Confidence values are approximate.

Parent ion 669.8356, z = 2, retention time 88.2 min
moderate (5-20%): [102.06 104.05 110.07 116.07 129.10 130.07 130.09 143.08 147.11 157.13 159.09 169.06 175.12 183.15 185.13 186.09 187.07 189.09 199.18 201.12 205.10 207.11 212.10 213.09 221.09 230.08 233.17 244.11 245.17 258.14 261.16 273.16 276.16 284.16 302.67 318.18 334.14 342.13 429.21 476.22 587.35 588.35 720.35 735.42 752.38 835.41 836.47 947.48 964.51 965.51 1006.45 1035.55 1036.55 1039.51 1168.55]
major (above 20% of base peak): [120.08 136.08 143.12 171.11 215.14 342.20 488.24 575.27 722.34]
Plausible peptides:
1. GIEGFLFSPDEK | near certain
Modified residues: none
Precursor mass error: +4.7 ppm
Matched intensity: 53%
Cleavages seen: 7 of 11
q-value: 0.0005
Neutral mass: 1337.657 Da
Order taken from the database: G1-I2, G4-L6, P9-D10
Matched peaks: imm E (102.06) | imm F (120.08) | y1-18 (129.10) | y1-17 (130.09) | a2 (143.12) | y1 (147.11) | internal EG-18 (169.06) | b2 (171.11) | internal EG (187.07) | internal GF (205.10) | internal PD (213.09) | internal FL-28 (233.17) | y2-18 (258.14) | internal FL (261.16) | y2 (276.16) | internal GFL (318.18) | internal EGF (334.14) | internal PDE (342.13) | y4 (488.24) | y5 (575.27) | y6 (722.34) | y9 (1039.51) | y10 (1168.55)

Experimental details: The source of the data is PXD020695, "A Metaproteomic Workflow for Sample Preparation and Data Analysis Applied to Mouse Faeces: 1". Methodological study of metaproteomics on mouse faeces, assessing sample preparation (with or without low speed centrifugation to remove debris) and data analysis strategies such as metagenome-derived versus single-organism databases and one- versus two-step searches. Metaproteome results are compared with metagenome taxonomy and function. The sample: organism: mouse gut metagenome; material: faeces. Enzyme: trypsin. Instrument: Q Exactive HF; fragmentation: HCD.